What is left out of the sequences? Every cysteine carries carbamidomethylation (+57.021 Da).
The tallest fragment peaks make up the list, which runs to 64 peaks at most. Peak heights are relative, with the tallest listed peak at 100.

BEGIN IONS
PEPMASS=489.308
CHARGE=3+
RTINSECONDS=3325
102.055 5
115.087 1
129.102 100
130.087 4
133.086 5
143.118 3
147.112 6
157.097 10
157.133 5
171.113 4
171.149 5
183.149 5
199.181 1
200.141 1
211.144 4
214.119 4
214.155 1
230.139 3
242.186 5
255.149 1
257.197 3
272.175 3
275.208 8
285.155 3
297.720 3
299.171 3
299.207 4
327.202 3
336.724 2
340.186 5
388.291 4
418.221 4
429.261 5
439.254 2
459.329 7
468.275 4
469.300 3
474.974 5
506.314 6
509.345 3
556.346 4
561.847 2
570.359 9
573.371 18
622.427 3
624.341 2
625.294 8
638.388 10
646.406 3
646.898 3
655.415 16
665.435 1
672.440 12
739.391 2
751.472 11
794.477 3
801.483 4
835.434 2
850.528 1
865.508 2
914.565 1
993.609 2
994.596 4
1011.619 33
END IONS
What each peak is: {"102.055": "E immonium", "129.102": "a1+", "130.087": "y1-NH3+", "143.118": "int(GL-CO)", "147.112": "y1+", "157.097": "b1+", "171.113": "int(GL)", "183.149": "int(PL-CO)", "211.144": "int(PL)", "214.119": "b2+", "242.186": "int(LK)", "257.197": "y2-H2O+", "275.208": "y2+", "285.155": "int(VNA)", "299.171": "int(NAI)", "299.207": "a3+", "327.202": "b3+", "336.724": "y6++", "340.186": "int(PLE)", "388.291": "y3+", "439.254": "int(PLEV)", "459.329": "y4+", "506.314": "y9++", "556.346": "y5-NH3+", "561.847": "y10-NH3++", "570.359": "y10++", "573.371": "y5+", "646.406": "y12-H2O++", "646.898": "y12-NH3++", "655.415": "y12++", "665.435": "b6+", "672.440": "y6+", "794.477": "b7+", "801.483": "y7+", "914.565": "y8+", "993.609": "y9-H2O+", "994.596": "y9-NH3+", "1011.619": "y9+"}
Possible peptides:
  [Carbamyl]-LGLKPLEVNAIKK: 99%
Modifications: carbamylation on the N-terminus; Elemental formula: C67H120N18O18; Calculated monoisotopic mass: 1464.9028 Da; Share of listed intensity explained: 77%; Cleavages seen: 12 of 12; Protein match: U4/U6.U5 tri-snRNP-associated protein 1 (SART1, O43290); Residues the ladder does not order: none

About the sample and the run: Material from Homo sapiens was analysed. Experimental condition: strain: U2OS; treatment: hydroxyurea; time: 24 h; extract: His10-SUMO-2 conjugate purification (denaturing). Enzymatic digestion was performed using trypsin. For these spectra the fragmentation method was HCD.